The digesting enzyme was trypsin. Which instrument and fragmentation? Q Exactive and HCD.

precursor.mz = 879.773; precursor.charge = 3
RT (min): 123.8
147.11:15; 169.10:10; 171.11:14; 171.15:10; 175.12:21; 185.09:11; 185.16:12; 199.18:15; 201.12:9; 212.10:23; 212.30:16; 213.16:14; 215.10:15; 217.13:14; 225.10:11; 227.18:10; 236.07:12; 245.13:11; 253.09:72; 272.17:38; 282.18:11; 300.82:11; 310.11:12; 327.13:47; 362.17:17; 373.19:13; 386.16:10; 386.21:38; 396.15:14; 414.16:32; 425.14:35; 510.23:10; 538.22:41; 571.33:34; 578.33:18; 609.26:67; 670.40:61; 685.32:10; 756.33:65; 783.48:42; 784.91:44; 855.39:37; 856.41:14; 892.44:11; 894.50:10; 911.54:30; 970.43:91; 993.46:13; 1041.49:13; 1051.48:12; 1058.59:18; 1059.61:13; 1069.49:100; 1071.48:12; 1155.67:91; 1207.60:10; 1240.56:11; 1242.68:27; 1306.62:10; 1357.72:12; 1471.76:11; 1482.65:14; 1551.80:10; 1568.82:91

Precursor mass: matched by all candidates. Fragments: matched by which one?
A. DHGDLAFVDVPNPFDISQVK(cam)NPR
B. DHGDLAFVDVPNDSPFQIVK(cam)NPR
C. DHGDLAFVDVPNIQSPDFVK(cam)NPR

Answer B: DHGDLAFVDVPNDSPFQIVK(cam)NPR.

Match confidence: 90%
Peaks accounted for:
175.12 y1
272.17 y2
386.21 y3
571.33 y4
670.40 y5
783.48 y6
911.54 y7
1155.67 y9
578.33 y9++
1242.68 y10
1357.72 y11
1471.76 y12
1568.82 y13
784.91 y13++
253.09 b2
310.11 b3
425.14 b4
538.22 b5
609.26 b6
756.33 b7
855.39 b8
970.43 b9
1069.49 b10
1482.65 b14
894.50 y7-NH3
1551.80 y13-NH3
1051.48 b10-H2O
225.10 a2
510.23 a5
1041.49 a10
185.09 SP internal
185.16 IV-CO internal
212.10 PN internal
213.16 IV internal
215.10 VD internal
217.13 PF-CO internal
245.13 PF internal
327.13 PND internal
362.17 FVD internal
373.19 PFQ internal
414.16 PNDS internal